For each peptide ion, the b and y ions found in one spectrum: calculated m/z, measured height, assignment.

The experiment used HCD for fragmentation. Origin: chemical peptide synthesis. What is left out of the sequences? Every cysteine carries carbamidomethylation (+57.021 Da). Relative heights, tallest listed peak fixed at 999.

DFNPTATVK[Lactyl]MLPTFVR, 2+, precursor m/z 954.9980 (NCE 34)
175.1190(177) (y1)
263.1026(223) (b2)
274.1874(55) (y2)
377.1456(171) (b3)
421.2558(51) (y3)
474.1983(30) (b4)
522.3035(38) (y4)
575.2460(23) (b5)
581.8363(7) (y9++)
619.3562(999) (y5)
646.2831(31) (b6)
732.4403(398) (y6)
747.3308(28) (b7)
766.9289(21) (y13++)
846.3992(13) (b8)
863.4808(571) (y7)
897.4846(7) (y15++)
1046.5153(14) (b9)
1063.5969(959) (y8)
1162.6653(461) (y9)
1177.5558(4) (b10)
1263.7130(734) (y10)
1334.7501(357) (y11)
1435.7977(151) (y12)
1532.8505(344) (y13)
1646.8934(15) (y14)

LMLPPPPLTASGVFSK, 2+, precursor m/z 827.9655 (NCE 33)
147.1128(93) (y1)
234.1448(140) (y2)
245.1318(433) (b2)
358.2159(22) (b3)
381.2133(84) (y3)
455.2686(17) (b4)
503.7820(122) (y10++)
537.3031(21) (y5)
552.3084(999) (y11++)
600.8348(724) (y12++)
624.3351(40) (y6)
649.3611(964) (y13++)
695.3723(48) (y7)
796.4199(95) (y8)
909.5040(31) (y9)
1006.5568(297) (y10)
1103.6095(717) (y11)
1200.6624(630) (y12)
1297.7151(448) (y13)

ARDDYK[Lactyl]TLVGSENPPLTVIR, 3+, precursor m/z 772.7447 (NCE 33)
175.1190(143) (y1)
228.1455(13) (b2)
288.2030(68) (y2)
343.1725(13) (b3)
349.7316(101) (y6++)
387.2714(64) (y3)
398.2580(470) (y7++)
411.1931(51) (b6++)
458.1994(86) (b4)
461.7169(181) (b7++)
488.3191(85) (y4)
518.2589(44) (b8++)
567.7931(26) (b9++)
596.3038(14) (b10++)
601.4032(66) (y5)
621.2627(65) (b5)
698.4559(438) (y6)
795.5087(999) (y7)
821.3788(155) (b6)
909.5516(383) (y8)
922.4265(356) (b7)
1035.5105(432) (b8)
1038.5942(96) (y9)
1125.6262(91) (y10)
1134.5790(250) (b9)
1182.6477(447) (y11)
1191.6005(116) (b10)
1278.6324(40) (b11)
1281.7162(110) (y12)
1407.6750(117) (b12)
1521.7180(139) (b13)